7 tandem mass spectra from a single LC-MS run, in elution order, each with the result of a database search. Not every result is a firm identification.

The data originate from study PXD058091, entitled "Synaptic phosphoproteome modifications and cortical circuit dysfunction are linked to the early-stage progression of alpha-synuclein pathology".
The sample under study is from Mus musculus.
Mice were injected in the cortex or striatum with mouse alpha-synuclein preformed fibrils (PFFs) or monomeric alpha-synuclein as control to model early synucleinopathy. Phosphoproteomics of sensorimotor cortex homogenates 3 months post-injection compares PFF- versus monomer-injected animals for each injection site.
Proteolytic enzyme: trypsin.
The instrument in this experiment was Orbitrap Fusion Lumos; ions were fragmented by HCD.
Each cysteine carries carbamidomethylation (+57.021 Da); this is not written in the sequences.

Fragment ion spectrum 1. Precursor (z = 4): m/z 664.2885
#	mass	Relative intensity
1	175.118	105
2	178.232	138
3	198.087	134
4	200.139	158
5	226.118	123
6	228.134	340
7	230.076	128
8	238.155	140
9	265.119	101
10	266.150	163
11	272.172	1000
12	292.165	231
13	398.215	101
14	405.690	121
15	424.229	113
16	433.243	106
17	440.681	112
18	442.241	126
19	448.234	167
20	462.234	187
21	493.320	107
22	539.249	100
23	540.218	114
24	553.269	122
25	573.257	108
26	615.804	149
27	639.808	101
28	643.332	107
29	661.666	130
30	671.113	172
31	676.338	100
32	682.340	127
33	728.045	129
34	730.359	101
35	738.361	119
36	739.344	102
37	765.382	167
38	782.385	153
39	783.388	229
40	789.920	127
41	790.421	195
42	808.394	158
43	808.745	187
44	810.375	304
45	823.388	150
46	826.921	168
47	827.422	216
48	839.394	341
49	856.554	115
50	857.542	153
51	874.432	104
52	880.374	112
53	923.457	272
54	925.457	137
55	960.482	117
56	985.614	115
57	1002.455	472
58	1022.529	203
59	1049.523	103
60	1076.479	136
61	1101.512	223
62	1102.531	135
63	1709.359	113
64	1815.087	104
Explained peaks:
ion	m/z
y1 +R	175.118
y2 +P	272.172
y4 +TS[Phospho]	540.218
b2 +AK	200.139
b5 +TDH	553.269
b8 +GAE	810.375
b8²⁺	405.690
b9 +I	923.457
b9²⁺	462.234
b10 +V	1022.529
y4-H3PO4	442.241
y8-H3PO4²⁺	440.681
y10-H3PO4	1076.479
y18-H3PO4²⁺	1002.455
b15-H3PO4²⁺	789.920
b15-H3PO4²⁺ M+1	790.421
Best candidate: AKTDHGAEIVYKS[Phospho]PVVS[Phospho]GDTS[Phospho]PR (80%); or AKTDHGAEIVYKS[Phospho]PVVS[Phospho]GDT[Phospho]SPR (5%); or something else (15%)
The doubt is over which residue is modified.

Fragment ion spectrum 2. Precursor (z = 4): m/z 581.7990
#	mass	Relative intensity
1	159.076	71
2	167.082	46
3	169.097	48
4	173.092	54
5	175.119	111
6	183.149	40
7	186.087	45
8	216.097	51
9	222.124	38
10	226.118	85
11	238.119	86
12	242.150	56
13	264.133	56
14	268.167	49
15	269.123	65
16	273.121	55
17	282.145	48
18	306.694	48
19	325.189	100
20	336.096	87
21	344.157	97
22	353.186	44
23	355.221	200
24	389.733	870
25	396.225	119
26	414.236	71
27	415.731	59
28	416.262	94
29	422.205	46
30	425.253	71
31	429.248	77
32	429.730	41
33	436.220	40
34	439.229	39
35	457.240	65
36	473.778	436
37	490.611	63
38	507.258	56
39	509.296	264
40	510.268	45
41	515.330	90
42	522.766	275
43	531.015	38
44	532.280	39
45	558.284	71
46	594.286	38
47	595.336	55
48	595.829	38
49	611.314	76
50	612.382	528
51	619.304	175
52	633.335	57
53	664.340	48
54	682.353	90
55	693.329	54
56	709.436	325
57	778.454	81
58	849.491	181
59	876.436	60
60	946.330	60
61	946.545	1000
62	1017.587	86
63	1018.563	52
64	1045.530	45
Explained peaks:
ion	m/z
y1 +R	175.119
y3 +LQ	416.262
y4 +V	515.330
y5 +P	612.382
y5²⁺	306.694
y6 +P	709.436
y6²⁺	355.221
Best candidate: DNFFDLIFRMWEPPVLQR isolated at M+1 (85%); or DN[Deamidated]FFDLIFRMWEPPVLQR (5%)
The 1 Da shift has two readings: isotope or deamidation.

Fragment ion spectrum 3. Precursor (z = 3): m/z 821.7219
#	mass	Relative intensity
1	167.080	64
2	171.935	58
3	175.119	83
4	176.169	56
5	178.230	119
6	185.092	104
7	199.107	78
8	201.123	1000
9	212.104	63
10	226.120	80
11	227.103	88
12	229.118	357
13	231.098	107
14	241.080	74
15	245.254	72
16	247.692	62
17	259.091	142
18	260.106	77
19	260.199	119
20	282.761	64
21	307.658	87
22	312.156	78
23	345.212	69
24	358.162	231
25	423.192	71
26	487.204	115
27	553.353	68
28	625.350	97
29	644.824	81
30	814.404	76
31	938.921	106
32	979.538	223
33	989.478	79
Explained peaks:
ion	m/z
y2 +IK	260.199
y5 +TTY	625.350
y8 +PEK	979.538
b2 +DL	229.118
b3 +E	358.162
b4 +E	487.204
a2	201.123
internal PE-CO	199.107
internal PE	227.103
internal EE-CO	231.098
internal EE-H2O	241.080
internal EE	259.091
internal MQ	260.106
Best candidate: DLEEVTMQLQDT[Phospho]PEKTTYIK isolated at M+1 (80%); or DLEEVT[Phospho]MQLQDTPEKTTYIK isolated at M+1 (10%)
The doubt is over which residue is modified.

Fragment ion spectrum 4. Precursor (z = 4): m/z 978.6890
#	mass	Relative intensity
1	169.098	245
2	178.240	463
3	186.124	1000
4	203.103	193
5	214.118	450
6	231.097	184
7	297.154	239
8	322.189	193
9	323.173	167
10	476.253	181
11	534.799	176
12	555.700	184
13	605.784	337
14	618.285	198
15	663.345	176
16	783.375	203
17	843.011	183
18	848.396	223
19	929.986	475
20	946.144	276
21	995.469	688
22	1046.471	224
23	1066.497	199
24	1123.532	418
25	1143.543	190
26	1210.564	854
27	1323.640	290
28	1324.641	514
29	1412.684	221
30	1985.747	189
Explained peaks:
ion	m/z
y6	783.375
y8 +PD	995.469
y9 +A	1066.497
y10 +G	1123.532
y11 +S	1210.564
y11²⁺	605.784
y12 +I	1323.640
b2 +NV	214.118
b6	618.285
b3-H2O	297.154
a2	186.124
internal AP	169.098
internal TE-CO	203.103
internal TE	231.097
y12 M+1	1324.641
Best candidate: NVTESSSFSGGDNPHVLYS[Phospho]PEFRISGAPDKYESEK isolated at M+1 (20%); or NVTESSS[Phospho]FSGGDN[Deamidated]PHVLYSPEFRISGAPDKYESEK (10%); or NVT[Phospho]ESSSFSGGDNPHVLYSPEFRISGAPDKYESEK isolated at M+1 (5%); or NVTESSSFSGGDNPHVLY[Phospho]SPEFRISGAPDKYESEK isolated at M+1 (5%); or something else (60%)

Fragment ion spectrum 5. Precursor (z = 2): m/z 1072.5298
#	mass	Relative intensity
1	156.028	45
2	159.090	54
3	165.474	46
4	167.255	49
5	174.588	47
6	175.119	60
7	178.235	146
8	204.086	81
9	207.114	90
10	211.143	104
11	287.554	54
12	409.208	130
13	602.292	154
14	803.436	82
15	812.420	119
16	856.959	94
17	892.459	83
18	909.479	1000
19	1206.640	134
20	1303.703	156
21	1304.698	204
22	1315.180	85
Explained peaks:
ion	m/z
y1 +R	175.119
y5	602.292
y7 +PL	812.420
y8 +P	909.479
y11 +PTV	1206.640
y12 +P	1303.703
y8-NH3	892.459
a2	207.114
internal PL	211.143
y12 M+1	1304.698
Best candidate: AYVPLES[Phospho]PPTVPPLPNESR isolated at M+1 (70%); or AY[Phospho]VPLESPPTVPPLPNESR isolated at M+1 (20%)
The doubt is over which residue is modified.

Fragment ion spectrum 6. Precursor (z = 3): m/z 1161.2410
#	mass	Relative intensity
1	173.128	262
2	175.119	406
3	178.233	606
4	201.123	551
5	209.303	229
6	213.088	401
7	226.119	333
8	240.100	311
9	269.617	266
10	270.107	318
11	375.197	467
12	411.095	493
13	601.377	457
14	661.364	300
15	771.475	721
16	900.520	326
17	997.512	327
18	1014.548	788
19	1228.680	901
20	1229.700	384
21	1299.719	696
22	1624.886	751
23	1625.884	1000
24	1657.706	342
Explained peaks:
ion	m/z
y1 +R	175.119
y3 +AE	375.197
y5 +LL	601.377
y7 +GI	771.475
y8 +E	900.520
y9 +N	1014.548
y11 +TL	1228.680
y12 +A	1299.719
y15 +PDL	1624.886
b2 +SL	201.123
y9-NH3	997.512
a2	173.128
internal PD	213.088
internal PDG	270.107
y15 M+1	1625.884
Best candidate: SLEQY[Phospho]DQVPDGVSGTSLPDLATLNEGILLAER isolated at M+1 (40%); or SLEQYDQVPDGVSGTS[Phospho]LPDLATLNEGILLAER isolated at M+1 (15%); or SLEQYDQVPDGVS[Phospho]GTSLPDLATLNEGILLAER isolated at M+1 (15%); or S[Phospho]LEQYDQVPDGVSGTSLPDLATLNEGILLAER isolated at M+1 (10%); or something else (20%)
The doubt is over which residue is modified.

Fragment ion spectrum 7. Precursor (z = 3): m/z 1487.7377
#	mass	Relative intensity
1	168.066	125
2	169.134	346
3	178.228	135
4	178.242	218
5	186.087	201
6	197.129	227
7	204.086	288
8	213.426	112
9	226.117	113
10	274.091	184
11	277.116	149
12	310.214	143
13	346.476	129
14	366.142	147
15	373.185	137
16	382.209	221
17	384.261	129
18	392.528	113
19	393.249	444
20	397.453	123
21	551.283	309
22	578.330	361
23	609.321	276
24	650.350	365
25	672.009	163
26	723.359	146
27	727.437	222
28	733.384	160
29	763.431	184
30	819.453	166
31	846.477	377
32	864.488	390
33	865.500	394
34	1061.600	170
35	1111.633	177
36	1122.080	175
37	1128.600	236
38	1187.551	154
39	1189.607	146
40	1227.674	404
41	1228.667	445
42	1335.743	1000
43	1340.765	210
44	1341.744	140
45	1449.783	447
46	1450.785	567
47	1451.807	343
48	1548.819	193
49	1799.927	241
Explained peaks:
ion	m/z
y7	727.437
y8 +H	864.488
y12	1335.743
y13 +N	1449.783
b2 +GQ	186.087
b4 +PV	382.209
y8-H2O	846.477
b6-H3PO4	578.330
b11-H3PO4	1128.600
b12-H3PO4	1227.674
b13-H3PO4	1340.765
internal PVL	310.214
internal PQF	373.185
internal PPDQL	551.283
internal PPDQLV	650.350
b12-H3PO4 M+1	1228.667
y13 M+1	1450.785
Best candidate: GQPVLT[Phospho]PPDQLVIANIDQSDFEGFSYVNPQFVHPILQSAV isolated at M+1 (85%); or something else (15%)